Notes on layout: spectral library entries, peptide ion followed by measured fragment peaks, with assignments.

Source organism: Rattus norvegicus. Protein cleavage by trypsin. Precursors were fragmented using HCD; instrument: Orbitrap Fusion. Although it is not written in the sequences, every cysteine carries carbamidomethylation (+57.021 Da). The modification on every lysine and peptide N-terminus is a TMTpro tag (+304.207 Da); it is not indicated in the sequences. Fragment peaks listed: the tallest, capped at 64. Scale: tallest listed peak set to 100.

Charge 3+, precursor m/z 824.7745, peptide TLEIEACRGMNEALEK
136.076 [8] 169.133 [10] 175.119 [8] 175.156 [10]
197.128 [8] 212.602 [9] 212.631 [10] 212.637 [20]
230.170 [79] 240.134 [9] 243.133 [8] 248.194 [9]
258.145 [9] 268.165 [7] 293.194 [12] 305.214 [37](cleaved tag)
333.188 [9] 362.235 [11] 378.267 [8](a1) 388.287 [23]
404.226 [9] 405.229 [12] 406.262 [50](b1) 451.319 [100](y1)
480.733 [23] 519.346 [22](b2) 548.372 [31] 562.352 [12](y2-H2O)
580.362 [40](y2) 620.394 [8](a3) 648.388 [59](b3) 649.311 [11]
693.446 [25](y3) 748.379 [9] 761.472 [21](b4) 764.483 [18](y4)
791.902 [11](y11 2+) 854.918 [8](b12 2+) 863.406 [42] 890.439 [8](b13 2+)
890.515 [24](b5) 961.552 [15](b6) 1059.526 [8] 1120.556 [7]
1149.091 [7] 1149.586 [17] 1157.594 [22] 1158.095 [50]
1195.630 [9](y8) 1424.672 [10] 1425.675 [12] 1551.708 [16]
1667.805 [11] 1708.835 [11](b12) 1836.873 [8] 1863.873 [10]
1864.858 [16] 1882.881 [15] 1909.937 [7] 2085.017 [9]
2086.021 [15] 2139.032 [20] 2156.058 [43] 2186.055 [11]
Estimated confidence: secure

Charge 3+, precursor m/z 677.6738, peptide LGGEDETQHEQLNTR
158.092 [16](y1-NH3) 175.119 [51](y1) 212.439 [20] 212.446 [93]
216.098 [11](internal NT) 221.104 [20] 227.066 [11](internal ED-H2O) 228.134 [8](internal LN)
230.170 [35] 233.180 [21] 239.114 [11](internal HE-CO) 245.077 [19](internal ED)
248.194 [12] 249.098 [26](internal HE-H2O) 267.109 [23](internal HE) 272.172 [10]
276.167 [10](y2) 305.214 [28](cleaved tag) 322.241 [24] 323.225 [22]
373.182 [15](y3-NH3) 377.156 [11](internal QHE-H2O) 378.141 [8] 390.209 [33](y3)
390.303 [23](a1) 395.168 [10](internal QHE) 418.298 [64](b1) 420.241 [8]
430.816 [11] 431.220 [9] 449.230 [23](y7 2+) 451.319 [24]
460.801 [28] 474.301 [13] 475.320 [32](b2) 478.811 [12]
503.294 [41](y4) 506.199 [11] 521.776 [20] 532.341 [39](b3)
548.337 [12] 596.408 [13] 607.246 [10] 613.341 [10](y5-H2O)
614.325 [15](y5-NH3) 619.299 [9](y10-H2O 2+) 631.352 [87](y5) 633.390 [15](a4)
661.384 [47](b4) 742.384 [22](y6-H2O) 760.394 [100](y6) 776.411 [99](b5)
877.459 [10](a6) 880.426 [9](y7-NH3) 897.454 [67](y7) 905.451 [32](b6)
988.487 [12](b7-H2O) 1006.500 [9](b7) 1008.485 [13](y8-NH3) 1023.526 [12]
1025.510 [19](y8) 1134.557 [18](b8) 1486.206 [8] 1613.707 [17](y14)
Estimated confidence: secure